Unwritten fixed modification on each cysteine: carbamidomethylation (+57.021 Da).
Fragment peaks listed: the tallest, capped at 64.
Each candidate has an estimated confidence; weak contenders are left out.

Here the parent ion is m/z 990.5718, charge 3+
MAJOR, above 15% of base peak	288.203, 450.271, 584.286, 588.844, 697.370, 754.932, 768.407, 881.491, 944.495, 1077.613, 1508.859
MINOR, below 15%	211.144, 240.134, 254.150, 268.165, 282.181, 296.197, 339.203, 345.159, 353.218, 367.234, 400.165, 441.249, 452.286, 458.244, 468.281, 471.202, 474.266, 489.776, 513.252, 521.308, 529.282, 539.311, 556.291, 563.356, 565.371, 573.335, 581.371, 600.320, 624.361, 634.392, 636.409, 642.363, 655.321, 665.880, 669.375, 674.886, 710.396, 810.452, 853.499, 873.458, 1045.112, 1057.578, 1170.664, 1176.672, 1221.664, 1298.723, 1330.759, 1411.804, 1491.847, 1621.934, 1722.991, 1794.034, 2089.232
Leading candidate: IPAACALLAPVVATIPLQLLAYHVADLR (confidence 65%) / PIAACALLAPVVATIPLQLLAYHVADLR (confidence 35%)
Precursor neutral mass: 2968.694 Da
Fragment annotation (first sequence): 211.144 b2, 240.134 internal PAA, 268.165 internal APV, 282.181 b3, 288.203 y2, 296.197 internal PVV, 339.203 internal PLQ, 345.159 internal CAL, 353.218 b4, 367.234 internal APVV, 400.165 internal PAAC, 452.286 internal IPLQ, 458.244 internal CALL, 468.281 internal PVVAT, 471.202 internal PAACA, 474.266 y4, 513.252 b5, 556.291 a6, 565.371 internal PLQLL, 573.335 y5, 584.286 b6, 636.409 internal PLQLLA, 669.375 a7, 697.370 b7, 710.396 y6, 754.932 y13^2, 810.452 b8, 853.499 a9, 873.458 y7, 881.491 b9, 944.495 y8, 1045.112 y19^2, 1057.578 y9, 1077.613 b11, 1170.664 y10, 1176.672 b12, 1298.723 y11, 1330.759 b14-H2O, 1411.804 y12, 1508.859 y13, 1621.934 y14, 1722.991 y15, 1794.034 y16, 2089.232 y19

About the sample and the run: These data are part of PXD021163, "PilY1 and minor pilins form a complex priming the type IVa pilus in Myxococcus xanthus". The sample analysed here came from Myxococcus xanthus DK 1622. The sample: strain: DK1622 derivative. The digestion used trypsin. Instrument of acquisition: Q Exactive.